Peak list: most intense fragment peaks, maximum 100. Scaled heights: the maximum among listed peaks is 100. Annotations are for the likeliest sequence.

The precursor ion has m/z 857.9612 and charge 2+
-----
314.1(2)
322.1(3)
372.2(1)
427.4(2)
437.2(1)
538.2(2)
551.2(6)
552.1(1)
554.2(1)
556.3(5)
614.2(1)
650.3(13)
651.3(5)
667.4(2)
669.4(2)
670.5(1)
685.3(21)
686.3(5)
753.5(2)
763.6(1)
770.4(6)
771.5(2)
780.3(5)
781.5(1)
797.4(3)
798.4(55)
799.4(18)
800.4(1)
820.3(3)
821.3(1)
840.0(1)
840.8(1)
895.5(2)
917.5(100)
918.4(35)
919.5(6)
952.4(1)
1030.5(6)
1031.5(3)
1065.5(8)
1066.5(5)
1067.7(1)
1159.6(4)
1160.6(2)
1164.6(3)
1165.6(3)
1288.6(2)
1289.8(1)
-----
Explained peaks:
- 917.5: y8
- 798.4: b7
- 918.4: y8 13C
- 685.3: b6
- 799.4: b7 13C
- 650.3: y5
- 1065.5: b10
- 1030.5: y9
- 770.4: a7
- 551.2: y4
- 780.3: b7-18
- 686.3: b6 13C
- 1066.5: b10 13C
- 651.3: y5 13C
- 556.3: b5
- 1159.6: y10
- 820.3: y7
- 1031.5: y9 13C
- 1164.6: b11
- 1165.6: b11 13C
- 322.1: y2
- 667.4: b6-18
- 1160.6: y10 13C
- 952.4: b9
- 821.3: y7 13C
- 552.1: y4 13C
Sequence: ALELEEIPGIVNDFR, secure
Formula: C77H123N19O25
Theoretical neutral mass: 1713.8938 Da
Error: +8.2 ppm
Share of listed intensity explained: 90%
Bonds covered: 8 of 14
Species: Escherichia coli
Observed mass: 1713.908 Da
Order not fixed by the main ion series: A1-E5, N12-D13, F14-R15

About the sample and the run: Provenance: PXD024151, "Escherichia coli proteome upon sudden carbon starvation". Species of origin: Escherichia coli. Sample details: material: cells. The digest was prepared with trypsin. Recorded with CID fragmentation (instrument: LTQ Orbitrap Elite). Low-resolution MS/MS; allow 0.5 m/z on fragment masses.